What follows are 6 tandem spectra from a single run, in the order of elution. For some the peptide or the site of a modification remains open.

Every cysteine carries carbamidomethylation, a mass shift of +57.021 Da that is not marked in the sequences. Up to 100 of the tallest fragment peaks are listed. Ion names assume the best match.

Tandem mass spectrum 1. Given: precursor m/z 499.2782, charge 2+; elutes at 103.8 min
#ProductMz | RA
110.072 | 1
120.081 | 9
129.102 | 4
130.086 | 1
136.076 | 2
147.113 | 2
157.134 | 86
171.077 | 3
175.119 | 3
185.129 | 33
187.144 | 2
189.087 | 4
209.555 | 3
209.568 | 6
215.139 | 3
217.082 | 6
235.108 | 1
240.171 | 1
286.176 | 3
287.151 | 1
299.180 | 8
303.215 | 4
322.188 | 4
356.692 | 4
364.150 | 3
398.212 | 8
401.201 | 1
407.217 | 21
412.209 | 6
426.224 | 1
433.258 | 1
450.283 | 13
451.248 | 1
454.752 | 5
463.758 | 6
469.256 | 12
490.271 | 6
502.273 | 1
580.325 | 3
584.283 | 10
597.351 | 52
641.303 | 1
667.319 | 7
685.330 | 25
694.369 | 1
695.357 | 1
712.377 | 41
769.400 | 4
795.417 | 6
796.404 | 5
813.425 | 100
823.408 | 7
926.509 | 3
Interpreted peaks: 147.113 (y1 +K) | 303.215 (y2 +R) | 450.283 (y3 +F) | 597.351 (y4 +F) | 299.180 (y4(2+)) | 712.377 (y5 +D) | 356.692 (y5(2+)) | 813.425 (y6 +T) | 407.217 (y6(2+)) | 926.509 (y7 +L) | 463.758 (y7(2+)) | 185.129 (b2 +AL) | 286.176 (b3 +T) | 401.201 (b4 +D) | 426.224 (b7(2+) +FFR) | 129.102 (y1-H2O) | 130.086 (y1-NH3) | 433.258 (y3-NH3) | 580.325 (y4-NH3) | 694.369 (y5-H2O) | 695.357 (y5-NH3) | 795.417 (y6-H2O) | 796.404 (y6-NH3) | 398.212 (y6-H2O(2+)) | 454.752 (y7-H2O(2+)) | 157.134 (a2) | 490.271 (precursor-H2O(2+)) | 187.144 (internal LT-CO) | 189.087 (internal TD-CO) | 215.139 (internal LT) | 217.082 (internal TD) | 364.150 (internal TDF) | 451.248 (internal FFR) | 120.081 (imm F)
Peptide candidates:
* ALTDFFRK [0.99]
Molecular formula: C47H72N12O12; Calculated mass: 996.5393 Da; Precursor neutral mass: 996.542 Da

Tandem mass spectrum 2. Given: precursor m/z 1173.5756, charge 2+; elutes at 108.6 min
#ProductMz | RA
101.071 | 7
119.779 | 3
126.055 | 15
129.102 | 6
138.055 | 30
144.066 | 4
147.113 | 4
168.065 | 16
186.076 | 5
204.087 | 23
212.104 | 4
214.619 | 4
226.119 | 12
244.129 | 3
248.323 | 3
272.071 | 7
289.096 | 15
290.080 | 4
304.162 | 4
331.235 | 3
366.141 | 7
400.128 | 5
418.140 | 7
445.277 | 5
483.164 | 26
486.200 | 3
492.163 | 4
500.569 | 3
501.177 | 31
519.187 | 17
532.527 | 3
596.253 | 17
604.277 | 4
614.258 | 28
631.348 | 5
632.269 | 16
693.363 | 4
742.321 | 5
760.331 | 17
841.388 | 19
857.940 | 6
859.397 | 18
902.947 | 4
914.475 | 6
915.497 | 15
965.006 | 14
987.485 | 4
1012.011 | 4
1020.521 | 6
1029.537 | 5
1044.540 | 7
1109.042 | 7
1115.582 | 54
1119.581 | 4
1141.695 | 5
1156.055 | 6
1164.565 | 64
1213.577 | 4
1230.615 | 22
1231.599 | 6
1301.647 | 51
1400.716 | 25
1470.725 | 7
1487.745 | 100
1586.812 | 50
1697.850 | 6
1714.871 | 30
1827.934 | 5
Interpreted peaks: 147.113 (y1 +K) | 331.235 (y3 +AL) | 445.277 (y4 +N) | 631.348 (y6 +GE) | 915.497 (y8 +QR) | 1044.540 (y9 +E) | 1115.582 (y10 +A) | 1230.615 (y11 +D) | 1301.647 (y12 +A) | 1400.716 (y13 +V) | 1487.745 (y14 +S) | 1586.812 (y15 +V) | 1714.871 (y16 +Q) | 857.940 (y16(2+)) | 914.475 (y17(2+) +L) | 965.006 (y18(2+) +T) | 1109.042 (y20(2+) +CQ) | 290.080 (b2 +Q(+0.98)C) | 418.140 (b3 +Q) | 519.187 (b4 +T) | 632.269 (b5 +L) | 760.331 (b6 +Q) | 859.397 (b7 +V) | 129.102 (y1-H2O) | 1213.577 (y11-NH3) | 1470.725 (y14-NH3) | 1697.850 (y16-NH3) | 1020.521 (y19-NH3(2+)) | 272.071 (b2-H2O) | 400.128 (b3-H2O) | 501.177 (b4-H2O) | 614.258 (b5-H2O) | 742.321 (b6-H2O) | 841.388 (b7-H2O) | 604.277 (a5) | 1164.565 (precursor-H2O(2+)) | 289.096 (internal CQ) | 101.071 (imm Q)
Peptide candidates:
* Q(+0.98)CQTLQVSVADAEQRGENALK [0.99]
Molecular formula: C95H160N30O37S; Calculated mass: 2345.1281 Da; Precursor neutral mass: 2345.137 Da

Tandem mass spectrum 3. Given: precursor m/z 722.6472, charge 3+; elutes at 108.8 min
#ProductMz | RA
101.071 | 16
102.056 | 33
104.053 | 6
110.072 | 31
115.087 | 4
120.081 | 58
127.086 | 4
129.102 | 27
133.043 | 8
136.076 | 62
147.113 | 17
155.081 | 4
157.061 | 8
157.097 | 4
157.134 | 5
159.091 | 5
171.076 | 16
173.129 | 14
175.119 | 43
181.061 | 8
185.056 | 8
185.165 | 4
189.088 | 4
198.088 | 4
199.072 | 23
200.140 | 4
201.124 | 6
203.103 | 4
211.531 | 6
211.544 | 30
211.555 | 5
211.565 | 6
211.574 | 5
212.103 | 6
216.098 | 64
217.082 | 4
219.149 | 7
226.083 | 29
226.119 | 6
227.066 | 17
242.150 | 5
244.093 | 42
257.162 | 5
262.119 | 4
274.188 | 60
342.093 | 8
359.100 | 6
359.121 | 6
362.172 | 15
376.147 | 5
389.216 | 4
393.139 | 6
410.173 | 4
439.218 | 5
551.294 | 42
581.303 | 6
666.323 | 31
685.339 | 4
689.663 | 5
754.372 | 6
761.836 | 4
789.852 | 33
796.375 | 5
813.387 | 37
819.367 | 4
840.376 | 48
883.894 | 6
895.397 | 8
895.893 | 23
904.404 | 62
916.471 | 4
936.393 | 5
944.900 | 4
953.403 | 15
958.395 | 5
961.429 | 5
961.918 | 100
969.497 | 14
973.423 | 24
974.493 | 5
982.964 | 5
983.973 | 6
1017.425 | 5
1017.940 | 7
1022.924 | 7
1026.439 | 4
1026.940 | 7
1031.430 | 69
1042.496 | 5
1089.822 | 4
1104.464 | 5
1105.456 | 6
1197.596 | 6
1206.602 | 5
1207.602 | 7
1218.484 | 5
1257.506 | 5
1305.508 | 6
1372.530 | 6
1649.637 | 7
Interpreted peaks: 175.119 (y1 +R) | 274.188 (y2 +V) | 551.294 (y4 +YN) | 666.323 (y5 +N(+0.98)) | 813.387 (y6 +F) | 973.423 (y7 +C) | 1104.464 (y8 +M) | 789.852 (y12(2+)) | 840.376 (y13(2+) +T) | 904.404 (y14(2+) +Q) | 961.918 (y15(2+) +D) | 1026.439 (y16(2+) +E) | 244.093 (b2 +NE) | 359.121 (b3 +D) | 257.162 (y2-NH3) | 895.397 (y14-H2O(2+)) | 895.893 (y14-NH3(2+)) | 953.403 (y15-NH3(2+)) | 1017.425 (y16-H2O(2+)) | 226.083 (b2-H2O) | 227.066 (b2-NH3) | 342.093 (b3-NH3) | 216.098 (a2) | 262.119 (internal FN) | 393.139 (internal N(+0.98)YN) | 101.071 (imm Q) | 102.056 (imm E) | 104.053 (imm M) | 120.081 (imm F) | 133.043 (imm C(cam)) | 136.076 (imm Y) | 1026.940 (y16(2+) 13C)
Peptide candidates:
* NEDQTGRFNMCFN(+0.98)YNVR [0.50]
* NEDQTGRFNMCFNYN(+0.98)VR [0.50]
Precursor neutral mass: 2164.920 Da

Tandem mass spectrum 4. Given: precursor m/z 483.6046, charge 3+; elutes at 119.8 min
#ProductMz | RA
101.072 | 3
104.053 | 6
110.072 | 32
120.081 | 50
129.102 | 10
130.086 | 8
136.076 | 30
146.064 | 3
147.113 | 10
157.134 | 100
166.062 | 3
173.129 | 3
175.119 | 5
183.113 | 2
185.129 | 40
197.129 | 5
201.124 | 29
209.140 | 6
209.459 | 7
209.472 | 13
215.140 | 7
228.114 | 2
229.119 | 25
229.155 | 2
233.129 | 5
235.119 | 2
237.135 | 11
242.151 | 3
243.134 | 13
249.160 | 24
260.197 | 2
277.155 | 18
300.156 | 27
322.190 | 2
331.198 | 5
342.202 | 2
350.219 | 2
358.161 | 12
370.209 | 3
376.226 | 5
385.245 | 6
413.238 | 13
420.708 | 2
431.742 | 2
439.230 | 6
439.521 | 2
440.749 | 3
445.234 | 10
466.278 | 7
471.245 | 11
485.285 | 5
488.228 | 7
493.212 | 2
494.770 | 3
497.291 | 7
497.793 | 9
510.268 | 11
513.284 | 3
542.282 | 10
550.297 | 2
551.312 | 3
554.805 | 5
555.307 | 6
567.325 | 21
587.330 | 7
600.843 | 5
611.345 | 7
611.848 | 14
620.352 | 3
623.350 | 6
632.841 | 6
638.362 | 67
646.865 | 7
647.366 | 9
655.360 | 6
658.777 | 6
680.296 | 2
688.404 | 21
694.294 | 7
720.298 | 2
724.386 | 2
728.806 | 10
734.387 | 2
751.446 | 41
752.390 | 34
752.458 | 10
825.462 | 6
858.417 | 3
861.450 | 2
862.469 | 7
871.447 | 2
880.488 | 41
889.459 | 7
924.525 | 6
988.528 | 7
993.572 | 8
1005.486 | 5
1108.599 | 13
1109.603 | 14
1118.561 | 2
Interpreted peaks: 147.113 (y1 +K) | 466.278 (y3 +YR) | 567.325 (y4 +T) | 638.362 (y5 +A) | 751.446 (y6 +I) | 376.226 (y6(2+)) | 880.488 (y7 +E) | 440.749 (y7(2+)) | 993.572 (y8 +I) | 497.291 (y8(2+)) | 1108.599 (y9 +D) | 554.805 (y9(2+)) | 611.345 (y10(2+) +L) | 646.865 (y11(2+) +A) | 130.086 (y1-NH3) | 550.297 (y4-NH3) | 620.352 (y5-H2O) | 431.742 (y7-H2O(2+)) | 129.102 (a1) | 300.156 (internal ALD) | 342.202 (internal LDI) | 358.161 (internal DIE) | 413.238 (internal ALDI) | 471.245 (internal LDIE) | 136.076 (imm Y) | 497.793 (y8(2+) 13C) | 555.307 (y9(2+) 13C) | 647.366 (y11(2+) 13C) | 1109.603 (y9 13C)
Peptide candidates:
* (+43.01)-LALDIEIATYRK [0.90]
Molecular formula: C65H109N17O20; Calculated mass: 1447.8035 Da; Precursor neutral mass: 1447.792 Da

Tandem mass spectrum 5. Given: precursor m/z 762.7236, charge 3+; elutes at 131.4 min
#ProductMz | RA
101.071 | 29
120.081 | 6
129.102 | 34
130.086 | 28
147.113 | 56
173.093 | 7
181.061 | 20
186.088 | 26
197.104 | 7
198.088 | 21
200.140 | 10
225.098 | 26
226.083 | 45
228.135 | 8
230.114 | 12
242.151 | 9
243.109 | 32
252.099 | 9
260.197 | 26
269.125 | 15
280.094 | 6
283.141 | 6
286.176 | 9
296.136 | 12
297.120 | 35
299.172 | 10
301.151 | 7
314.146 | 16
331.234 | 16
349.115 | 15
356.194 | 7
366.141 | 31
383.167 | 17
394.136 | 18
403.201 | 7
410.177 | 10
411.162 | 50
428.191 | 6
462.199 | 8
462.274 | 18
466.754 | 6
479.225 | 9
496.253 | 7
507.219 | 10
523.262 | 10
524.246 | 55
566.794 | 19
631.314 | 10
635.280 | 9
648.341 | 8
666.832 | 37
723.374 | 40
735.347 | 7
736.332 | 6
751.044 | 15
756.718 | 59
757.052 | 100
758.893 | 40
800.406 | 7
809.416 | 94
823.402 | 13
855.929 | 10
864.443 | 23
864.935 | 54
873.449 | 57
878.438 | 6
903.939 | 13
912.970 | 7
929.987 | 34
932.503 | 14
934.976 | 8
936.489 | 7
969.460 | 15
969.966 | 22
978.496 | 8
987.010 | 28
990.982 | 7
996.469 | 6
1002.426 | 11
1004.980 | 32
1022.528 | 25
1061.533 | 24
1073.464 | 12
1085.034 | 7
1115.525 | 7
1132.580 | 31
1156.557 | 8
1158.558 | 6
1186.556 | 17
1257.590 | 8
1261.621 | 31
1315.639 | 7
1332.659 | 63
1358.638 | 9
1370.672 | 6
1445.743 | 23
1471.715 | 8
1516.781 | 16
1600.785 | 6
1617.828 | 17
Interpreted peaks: 147.113 (y1 +K) | 260.197 (y2 +L) | 331.234 (y3 +A) | 462.274 (y4 +M) | 648.341 (y6 +GE) | 932.503 (y8 +QR) | 466.754 (y8(2+)) | 1061.533 (y9 +E) | 1132.580 (y10 +A) | 566.794 (y10(2+)) | 1261.621 (y11 +E) | 631.314 (y11(2+)) | 1332.659 (y12 +A) | 666.832 (y12(2+)) | 1445.743 (y13 +I) | 723.374 (y13(2+)) | 1516.781 (y14 +A) | 758.893 (y14(2+)) | 1617.828 (y15 +T) | 809.416 (y15(2+)) | 873.449 (y16(2+) +Q) | 929.987 (y17(2+) +L) | 987.010 (y18(2+) +N) | 1022.528 (y19(2+) +A) | 243.109 (b2 +QN) | 314.146 (b3 +A) | 428.191 (b4 +N) | 129.102 (y1-H2O) | 130.086 (y1-NH3) | 1315.639 (y12-NH3) | 800.406 (y15-H2O(2+)) | 864.443 (y16-H2O(2+)) | 864.935 (y16-NH3(2+)) | 978.496 (y18-NH3(2+)) | 225.098 (b2-H2O) | 226.083 (b2-NH3) | 296.136 (b3-H2O) | 297.120 (b3-NH3) | 410.177 (b4-H2O) | 411.162 (b4-NH3) | 523.262 (b5-H2O) | 524.246 (b5-NH3) | 823.402 (b8-H2O) | 936.489 (b9-H2O) | 903.939 (b17-H2O(2+)) | 969.460 (b18-H2O(2+)) | 1004.980 (b19-H2O(2+)) | 101.071 (a1) | 756.718 (precursor-H2O(3+)) | 757.052 (precursor-NH3(3+)) | 173.093 (internal TA) | 186.088 (internal NA) | 200.140 (internal NL-CO) | 228.135 (internal NL) | 230.114 (internal QT) | 242.151 (internal LQ) | 283.141 (internal QTA-H2O) | 286.176 (internal TAI) | 299.172 (internal ANL) | 301.151 (internal QTA) | 356.194 (internal NLQ) | 969.966 (b18-H2O(2+) 13C)
Peptide candidates:
* QNANLQTAIAEAEQRGEMALK [0.99]
Molecular formula: C94H160N30O34S; Calculated mass: 2285.1434 Da; Precursor neutral mass: 2285.149 Da

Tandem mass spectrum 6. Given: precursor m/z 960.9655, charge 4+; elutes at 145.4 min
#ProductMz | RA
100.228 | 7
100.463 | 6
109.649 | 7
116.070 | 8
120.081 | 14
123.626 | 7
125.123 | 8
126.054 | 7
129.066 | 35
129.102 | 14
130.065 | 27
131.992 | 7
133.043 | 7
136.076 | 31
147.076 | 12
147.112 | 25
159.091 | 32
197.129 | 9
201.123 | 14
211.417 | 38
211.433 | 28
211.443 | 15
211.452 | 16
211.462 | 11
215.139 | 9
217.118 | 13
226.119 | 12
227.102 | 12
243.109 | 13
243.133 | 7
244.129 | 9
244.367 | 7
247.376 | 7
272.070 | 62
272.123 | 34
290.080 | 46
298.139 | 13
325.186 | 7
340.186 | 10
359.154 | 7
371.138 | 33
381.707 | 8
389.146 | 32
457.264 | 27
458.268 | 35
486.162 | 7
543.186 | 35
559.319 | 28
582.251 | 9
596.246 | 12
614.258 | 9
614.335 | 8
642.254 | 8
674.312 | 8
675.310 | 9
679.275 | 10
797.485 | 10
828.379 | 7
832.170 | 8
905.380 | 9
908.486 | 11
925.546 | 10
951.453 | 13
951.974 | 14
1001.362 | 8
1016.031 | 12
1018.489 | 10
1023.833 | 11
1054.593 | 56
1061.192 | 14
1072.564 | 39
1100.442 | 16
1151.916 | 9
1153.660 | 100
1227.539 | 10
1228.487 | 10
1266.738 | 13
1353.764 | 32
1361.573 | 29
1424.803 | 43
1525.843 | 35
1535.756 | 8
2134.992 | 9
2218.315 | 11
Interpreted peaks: 147.112 (y1 +K) | 797.485 (y7) | 925.546 (y8 +Q) | 1054.593 (y9 +E) | 1153.660 (y10 +V) | 1266.738 (y11 +I) | 1353.764 (y12 +S) | 1424.803 (y13 +A) | 1525.843 (y14 +T) | 290.080 (b2 +EC) | 389.146 (b3 +V) | 129.102 (y1-H2O) | 272.070 (b2-H2O) | 371.138 (b3-H2O) | 486.162 (b4-H2O) | 543.186 (b5-H2O) | 642.254 (b6-H2O) | 197.129 (internal LT-H2O) | 201.123 (internal SI) | 215.139 (internal LT) | 243.109 (internal NQ) | 272.123 (internal VDG) | 133.043 (imm C(cam)) | 136.076 (imm Y) | 159.091 (imm W)
Peptide candidates:
* ECVDGVLGGEDYNHNNINQWTASIVEQSLTHLVK at M+1 [0.80]
* other [0.20]
Precursor neutral mass: 3839.833 Da (M+1 peak)

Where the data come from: This sample is of Homo sapiens origin. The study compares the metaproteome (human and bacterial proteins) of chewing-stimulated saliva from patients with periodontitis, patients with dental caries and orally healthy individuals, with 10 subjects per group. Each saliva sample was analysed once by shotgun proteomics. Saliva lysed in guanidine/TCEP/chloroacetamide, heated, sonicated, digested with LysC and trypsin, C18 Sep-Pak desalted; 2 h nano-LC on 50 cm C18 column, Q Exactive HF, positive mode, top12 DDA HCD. Sample details: material: stimulated saliva; extract: LysC and trypsin digest; method: nano-LC C18 reversed phase, Q Exactive HF, top12 DDA HCD. The digestion used trypsin. Frag. method: HCD.